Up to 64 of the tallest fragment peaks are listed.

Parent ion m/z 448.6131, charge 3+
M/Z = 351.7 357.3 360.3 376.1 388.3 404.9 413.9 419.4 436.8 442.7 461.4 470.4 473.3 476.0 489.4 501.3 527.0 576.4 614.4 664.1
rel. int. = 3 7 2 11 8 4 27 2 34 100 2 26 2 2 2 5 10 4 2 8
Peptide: QYLLLHSLK(+229.16)
Reliability: high, 99%
Close rivals: -
Modifications: a TMT 6/10/11-plex tag on K9
Chemical formula: C61[13C]4H107N14[15N]O15
Calculated monoisotopic mass: 1342.8176 Da
Matched intensity: 79%
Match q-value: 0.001
From protein: Cullin-associated NEDD8-dissociated protein 1 (CAND1, Q86VP6)
Location: 906-914
Neutral mass: 1342.817 Da
Residues whose order the peaks leave open: Q1-Y2
Ion assignments:
- 376.1: y1
- 489.4: y2
- 576.4: y3
- 357.3: y4^2+
- 413.9: y5^2+
- 470.4: y6^2+
- 527.0: y7^2+
- 351.7: y7^3+
- 388.3: b3-17
- 501.3: b4-17
- 419.4: b7-18^2+
- 442.7: precursor-18^3+

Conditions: Sample: Homo sapiens. Sample details: run type: fraction series; strain: Jurkat; material: cells; health: T-cell acute lymphoblastic leukemia cell line; time: 4 hours; tmt channels: vehicle (DMSO) x3, ALV1 1 µM, ALV2 1 µM; fraction: 20. The protease here was trypsin. Run on Orbitrap Fusion Lumos, fragmented with CID. Fragment m/z values are accurate only to about 0.5.